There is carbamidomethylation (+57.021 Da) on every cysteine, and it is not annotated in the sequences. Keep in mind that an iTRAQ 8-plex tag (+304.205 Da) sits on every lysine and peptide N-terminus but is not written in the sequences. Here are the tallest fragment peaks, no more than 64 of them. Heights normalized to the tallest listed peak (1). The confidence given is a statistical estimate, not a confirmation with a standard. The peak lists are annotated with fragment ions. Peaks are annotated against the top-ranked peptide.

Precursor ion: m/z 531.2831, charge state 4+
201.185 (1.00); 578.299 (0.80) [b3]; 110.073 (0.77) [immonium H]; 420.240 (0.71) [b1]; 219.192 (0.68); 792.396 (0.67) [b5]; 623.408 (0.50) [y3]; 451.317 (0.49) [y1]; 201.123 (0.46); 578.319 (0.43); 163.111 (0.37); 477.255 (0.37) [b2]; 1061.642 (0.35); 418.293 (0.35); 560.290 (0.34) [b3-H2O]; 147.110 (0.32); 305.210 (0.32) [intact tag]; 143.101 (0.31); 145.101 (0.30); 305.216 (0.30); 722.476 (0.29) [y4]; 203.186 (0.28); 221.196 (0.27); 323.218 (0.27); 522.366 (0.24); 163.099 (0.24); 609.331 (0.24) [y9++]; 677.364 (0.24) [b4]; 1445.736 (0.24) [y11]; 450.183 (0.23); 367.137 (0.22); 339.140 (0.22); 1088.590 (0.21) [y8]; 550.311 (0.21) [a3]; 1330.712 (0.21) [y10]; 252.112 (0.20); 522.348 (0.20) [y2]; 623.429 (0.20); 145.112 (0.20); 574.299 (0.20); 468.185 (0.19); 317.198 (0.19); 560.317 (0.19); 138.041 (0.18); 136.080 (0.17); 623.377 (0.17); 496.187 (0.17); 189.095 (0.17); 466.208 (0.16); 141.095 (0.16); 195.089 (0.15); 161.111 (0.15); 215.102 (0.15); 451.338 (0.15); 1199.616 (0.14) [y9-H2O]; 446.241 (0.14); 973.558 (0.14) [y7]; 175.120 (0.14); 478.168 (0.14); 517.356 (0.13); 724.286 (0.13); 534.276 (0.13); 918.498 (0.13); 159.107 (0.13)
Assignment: N[Deamidated]GTVDLEDGGHVTAK
Certainty: 99%
Monoisotopic mass: 2121.1163 Da | Mass error: -6.1 ppm | Matched intensity: 39% | Backbone bonds with an ion: 12 of 14 | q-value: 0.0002

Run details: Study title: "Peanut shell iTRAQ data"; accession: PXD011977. Organism(s): Arachis hypogaea. Experimental condition: run type: fraction series; material: shell; extract: high-pH reversed-phase peptide fraction; itraq channels: mixed treatment conditions. The digest was prepared with trypsin. MS instrument: TripleTOF 5600.